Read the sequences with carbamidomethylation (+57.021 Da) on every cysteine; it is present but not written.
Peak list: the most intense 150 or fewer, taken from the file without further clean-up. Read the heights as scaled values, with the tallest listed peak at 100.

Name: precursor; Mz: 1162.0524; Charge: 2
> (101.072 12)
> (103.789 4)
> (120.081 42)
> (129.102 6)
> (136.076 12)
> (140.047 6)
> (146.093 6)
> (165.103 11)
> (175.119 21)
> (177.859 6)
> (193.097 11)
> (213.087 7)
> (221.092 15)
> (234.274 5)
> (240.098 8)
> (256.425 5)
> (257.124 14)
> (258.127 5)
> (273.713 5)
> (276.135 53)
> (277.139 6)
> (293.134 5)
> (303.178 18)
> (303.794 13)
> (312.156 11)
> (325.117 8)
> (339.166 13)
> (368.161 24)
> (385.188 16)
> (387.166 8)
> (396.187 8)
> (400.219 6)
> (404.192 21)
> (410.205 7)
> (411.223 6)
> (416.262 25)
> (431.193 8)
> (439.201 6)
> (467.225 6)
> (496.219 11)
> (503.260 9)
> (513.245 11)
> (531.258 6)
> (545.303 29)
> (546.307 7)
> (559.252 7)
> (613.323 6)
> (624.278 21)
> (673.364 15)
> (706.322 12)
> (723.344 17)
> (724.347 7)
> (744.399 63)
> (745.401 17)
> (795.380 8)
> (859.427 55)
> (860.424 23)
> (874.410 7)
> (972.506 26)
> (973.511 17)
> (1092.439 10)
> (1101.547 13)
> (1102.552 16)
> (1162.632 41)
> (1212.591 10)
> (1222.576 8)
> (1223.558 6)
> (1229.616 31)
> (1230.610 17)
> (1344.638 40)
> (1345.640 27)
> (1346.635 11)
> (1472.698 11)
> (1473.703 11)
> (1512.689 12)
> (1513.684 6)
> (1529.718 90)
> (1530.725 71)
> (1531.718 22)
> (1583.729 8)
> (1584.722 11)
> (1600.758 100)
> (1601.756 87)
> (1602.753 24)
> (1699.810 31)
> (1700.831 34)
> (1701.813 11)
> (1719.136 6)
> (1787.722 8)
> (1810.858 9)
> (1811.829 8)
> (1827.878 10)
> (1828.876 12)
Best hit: GYFQQVAGQDQEIDAQELQR - very strong
Molecular formula: C99H151N29O36 | Precursor mass error: +1.1 ppm | Matched intensity: 76% | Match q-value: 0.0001 | Source protein: Sorcin-like isoform X1 (LOC116305206, A0A6P8IVC6) | Measured neutral mass: 2322.090 Da | Residues whose order the peaks leave open: G1-Y2
Fragment matches:
| m/z | ion |
|---|---|
| 101.072 | Imm-Q |
| 120.081 | Imm-F |
| 136.076 | Imm-Y |
| 175.119 | y1+ |
| 193.097 | a2+ |
| 221.092 | b2+ |
| 257.124 | int QQ |
| 258.127 | int QQ isotope |
| 276.135 | int FQ |
| 277.139 | int FQ isotope |
| 303.178 | y2+ |
| 368.161 | b3+ |
| 404.192 | int FQQ |
| 416.262 | y3+ |
| 439.201 | int YFQ |
| 496.219 | b4+ |
| 503.260 | int FQQV |
| 545.303 | y4+ |
| 546.307 | y4+ isotope |
| 624.278 | b5+ |
| 673.364 | y5+ |
| 706.322 | b6-NH3+ |
| 723.344 | b6+ |
| 724.347 | b6+ isotope |
| 744.399 | y6+ |
| 745.401 | y6+ isotope |
| 859.427 | y7+ |
| 860.424 | y7+ isotope |
| 972.506 | y8+ |
| 973.511 | y8+ isotope |
| 1101.547 | y9+ |
| 1102.552 | y9+ isotope |
| 1212.591 | y10-NH3+ |
| 1229.616 | y10+ |
| 1230.610 | y10+ isotope |
| 1344.638 | y11+ |
| 1345.640 | y11+ isotope |
| 1346.635 | y11+ 2nd isotope |
| 1472.698 | y12+ |
| 1473.703 | y12+ isotope |
| 1512.689 | y13-NH3+ |
| 1513.684 | y13-NH3+ isotope |
| 1529.718 | y13+ |
| 1530.725 | y13+ isotope |
| 1531.718 | y13+ 2nd isotope |
| 1583.729 | y14-NH3+ |
| 1584.722 | y14-NH3+ isotope |
| 1600.758 | y14+ |
| 1601.756 | y14+ isotope |
| 1602.753 | y14+ 2nd isotope |
| 1810.858 | y16-NH3+ |
| 1827.878 | y16+ |
| 1828.876 | y16+ isotope |

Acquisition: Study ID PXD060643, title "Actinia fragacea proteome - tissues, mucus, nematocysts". Species sampled: Actinia fragacea. The sample: extract: SDT buffer protein extract, trypsin digest. The peptides result from digestion with trypsin. Spectra were recorded on Q Exactive HF using HCD fragmentation.